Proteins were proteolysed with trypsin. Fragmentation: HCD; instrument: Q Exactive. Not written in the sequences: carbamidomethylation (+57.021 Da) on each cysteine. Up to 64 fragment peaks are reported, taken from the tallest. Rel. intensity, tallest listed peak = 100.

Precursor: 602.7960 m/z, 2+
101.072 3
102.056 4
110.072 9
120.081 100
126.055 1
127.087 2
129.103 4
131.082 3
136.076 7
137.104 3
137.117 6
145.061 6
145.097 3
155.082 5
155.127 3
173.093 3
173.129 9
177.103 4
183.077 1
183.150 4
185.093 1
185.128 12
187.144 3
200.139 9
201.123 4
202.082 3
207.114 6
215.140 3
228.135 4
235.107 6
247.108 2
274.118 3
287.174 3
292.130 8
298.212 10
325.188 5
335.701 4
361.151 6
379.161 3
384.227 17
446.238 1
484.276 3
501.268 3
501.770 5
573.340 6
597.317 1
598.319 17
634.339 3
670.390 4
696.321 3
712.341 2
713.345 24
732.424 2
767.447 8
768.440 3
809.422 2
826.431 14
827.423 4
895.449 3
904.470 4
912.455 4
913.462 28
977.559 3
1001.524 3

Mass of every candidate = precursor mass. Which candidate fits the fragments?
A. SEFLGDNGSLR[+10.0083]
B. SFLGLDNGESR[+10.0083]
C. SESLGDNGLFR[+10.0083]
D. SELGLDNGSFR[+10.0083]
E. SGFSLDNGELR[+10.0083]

E fits best. Tally of matched b and y ions: 2 for A, 2 for B, 1 for C, 1 for D and 10 for E.

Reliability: 0.99
Explained peaks: 120.081 is immonium F | 913.462 is y8 | 713.345 is y6 | 598.319 is y5 | 826.431 is y7 | 185.128 is y1 | 298.212 is y2 | 173.129 is int. SL-CO | 292.130 is b3 | 235.107 is int. FS | 145.061 is b2 | 361.151 is b4-H2O | 207.114 is int. FS-CO | 201.123 is int. SL | 102.056 is immonium E | 484.276 is y4 | 274.118 is b3-H2O | 379.161 is b4 | 696.321 is y6-NH3 | 895.449 is y8-H2O